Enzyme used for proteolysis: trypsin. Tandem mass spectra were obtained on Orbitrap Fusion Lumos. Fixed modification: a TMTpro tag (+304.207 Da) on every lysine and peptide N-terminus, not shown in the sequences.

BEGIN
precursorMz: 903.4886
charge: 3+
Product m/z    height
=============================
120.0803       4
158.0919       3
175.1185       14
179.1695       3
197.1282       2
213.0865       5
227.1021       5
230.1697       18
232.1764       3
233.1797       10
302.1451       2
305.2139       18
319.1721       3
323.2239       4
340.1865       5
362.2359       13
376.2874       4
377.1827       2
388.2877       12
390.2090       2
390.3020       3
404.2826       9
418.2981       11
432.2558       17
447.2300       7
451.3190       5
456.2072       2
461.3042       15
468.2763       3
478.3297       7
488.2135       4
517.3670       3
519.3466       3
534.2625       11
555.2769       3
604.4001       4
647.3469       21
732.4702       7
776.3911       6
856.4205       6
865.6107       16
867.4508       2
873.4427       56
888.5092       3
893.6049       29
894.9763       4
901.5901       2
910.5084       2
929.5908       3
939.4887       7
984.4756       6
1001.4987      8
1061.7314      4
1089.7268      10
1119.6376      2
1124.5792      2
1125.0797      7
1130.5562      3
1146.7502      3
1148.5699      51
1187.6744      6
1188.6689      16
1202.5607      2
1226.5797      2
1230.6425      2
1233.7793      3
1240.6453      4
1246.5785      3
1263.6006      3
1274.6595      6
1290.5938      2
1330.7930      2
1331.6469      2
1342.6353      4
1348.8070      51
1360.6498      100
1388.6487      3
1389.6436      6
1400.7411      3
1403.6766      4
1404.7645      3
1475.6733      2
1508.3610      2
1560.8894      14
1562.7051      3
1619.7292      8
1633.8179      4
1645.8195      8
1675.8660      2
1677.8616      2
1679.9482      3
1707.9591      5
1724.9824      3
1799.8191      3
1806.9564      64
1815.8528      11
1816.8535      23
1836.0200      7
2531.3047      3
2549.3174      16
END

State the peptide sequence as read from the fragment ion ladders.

The precursor at m/z 903.4886, charge 3+, has a neutral mass of 2707.444 Da.

y ions: C-terminus first, starting mass water plus a proton (19.018):
y1 175.1185: +156.1007 = R
y3 319.1721: +144.0536 = maybe G + S; order not shown
y4 390.2090: +71.0369 = A
y5 447.2300: +57.0210 = G
y6 534.2625: +87.0325 = S
y7 647.3469: +113.0844 = L/I
y8 776.3911: +129.0442 = E
y9 873.4427: +97.0516 = P
y10 1001.4987: +128.0560 = Q
y11 1148.5699: +147.0712 = F
y12 1263.6006: +115.0307 = D
y13 1360.6498: +97.0492 = P
y14 1475.6733: +115.0235 = D
y15 1562.7051: +87.0318 = S
y16 1619.7292: +57.0241 = G
y18 1815.8528: +196.1236 = maybe P + V; order not shown
Whole peptide (MH+) minus the last y ion: 892.60 = maybe K(+304.21) + R, after taking off the terminal +304.21; order not shown

The b ions, taken from the N-terminus, build up from a proton (1.007):
b1 362.2359: +361.2286 = G with the terminal +304.21
b2 461.3042: +99.0683 = V
b3 893.6049: +432.3007 = K(+304.21)
b5 1089.7268: +196.1219 = maybe P + V; order not shown
b6 1146.7502: +57.0234 = G
b7 1233.7793: +87.0291 = S
b8 1348.8070: +115.0277 = D
b10 1560.8894: +212.0824 = maybe D + P; order not shown
b11 1707.9591: +147.0697 = F
b12 1836.0200: +128.0609 = Q

These singly charged ions give only part of the sequence: GVK[196.1219 Da]GSDPDFQPELSGA[144.0536 Da]R. Each L may be isoleucine.

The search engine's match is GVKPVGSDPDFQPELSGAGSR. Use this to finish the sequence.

196.1219: PV, 196.121 by calculation
144.0536: GS, 144.053 by calculation
The peptide's calculated mass is 2707.443 Da.

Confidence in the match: high, 99%
Fragment ions: 120.0803 = F immonium, 158.0919 = y1-NH3, 175.1185 = y1, 197.1282 = int. PV, 213.0865 = int. DP, 227.1021 = int. PE, 302.1451 = y3-NH3, 305.2139 = whole tag, 319.1721 = y3, 340.1865 = int. PEL, 362.2359 = b1, 390.2090 = y4, 447.2300 = y5, 456.2072 = int. PVGSD, 461.3042 = b2, 488.2135 = int. PDFQ, 534.2625 = y6, 555.2769 = int. PELSGA, 647.3469 = y7, 776.3911 = y8, 856.4205 = y9-NH3, 865.6107 = a3, 873.4427 = y9, 893.6049 = b3, 984.4756 = y10-NH3, 1001.4987 = y10, 1061.7314 = a5, 1089.7268 = b5, 1124.5792 = y19++, 1130.5562 = y11-H2O, 1146.7502 = b6, 1148.5699 = y11, 1233.7793 = b7, 1246.5785 = y12-NH3, 1263.6006 = y12, 1330.7930 = b8-H2O, 1342.6353 = y13-H2O, 1348.8070 = b8, 1360.6498 = y13, 1475.6733 = y14, 1560.8894 = b10, 1562.7051 = y15, 1619.7292 = y16, 1707.9591 = b11, 1815.8528 = y18, 1816.8535 = y18 isotope, 1836.0200 = b12